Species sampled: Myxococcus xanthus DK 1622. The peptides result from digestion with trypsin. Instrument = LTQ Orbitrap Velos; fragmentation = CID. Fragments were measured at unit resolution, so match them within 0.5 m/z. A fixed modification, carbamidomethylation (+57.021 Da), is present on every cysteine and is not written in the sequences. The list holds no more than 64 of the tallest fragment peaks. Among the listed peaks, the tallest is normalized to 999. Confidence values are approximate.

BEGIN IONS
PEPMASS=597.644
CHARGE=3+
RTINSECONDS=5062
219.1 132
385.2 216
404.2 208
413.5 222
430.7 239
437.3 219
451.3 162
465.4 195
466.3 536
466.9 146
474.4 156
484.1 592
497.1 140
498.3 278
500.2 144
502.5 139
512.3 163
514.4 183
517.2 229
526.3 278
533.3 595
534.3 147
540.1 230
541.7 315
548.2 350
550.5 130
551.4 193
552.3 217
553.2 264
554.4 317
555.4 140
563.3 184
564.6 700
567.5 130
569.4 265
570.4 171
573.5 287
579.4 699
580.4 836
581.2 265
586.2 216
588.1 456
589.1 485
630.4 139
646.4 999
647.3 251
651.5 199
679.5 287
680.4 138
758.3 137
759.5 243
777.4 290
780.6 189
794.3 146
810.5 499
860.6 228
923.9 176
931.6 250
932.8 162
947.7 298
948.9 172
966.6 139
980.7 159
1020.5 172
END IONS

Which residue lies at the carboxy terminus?
The residue is lysine (K).

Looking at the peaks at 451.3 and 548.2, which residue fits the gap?
Observed 96.9, residue mass 97.1, matched to proline (P).

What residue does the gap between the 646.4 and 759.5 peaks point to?
The separation is 113.1, consistent with leucine or isoleucine (L/I) at residue mass 113.1.

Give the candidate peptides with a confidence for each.
YGETPQLAATLLEEGAK [0.99]

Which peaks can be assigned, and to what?
y6 = 646.4, b11-H2O 2+ = 564.6, y5 = 533.3, y9 2+ or b9 2+ = 466.3, b5 = 548.2, b11 2+ = 573.5, y6 isotope = 647.3, y9 or b9 = 931.6, y7 = 759.5, y8 2+ or b8 2+ = 430.7, y8 or b8 = 860.6, y4 = 404.2, b4 = 451.3, y5 isotope = 534.3

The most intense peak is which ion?
The ion observed at m/z 646.4 is y6. It represents the last 6 residues (LEEGAK), charge 1+.

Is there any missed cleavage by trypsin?
Zero missed sites.

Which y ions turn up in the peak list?
y4, y5, y6 and y7.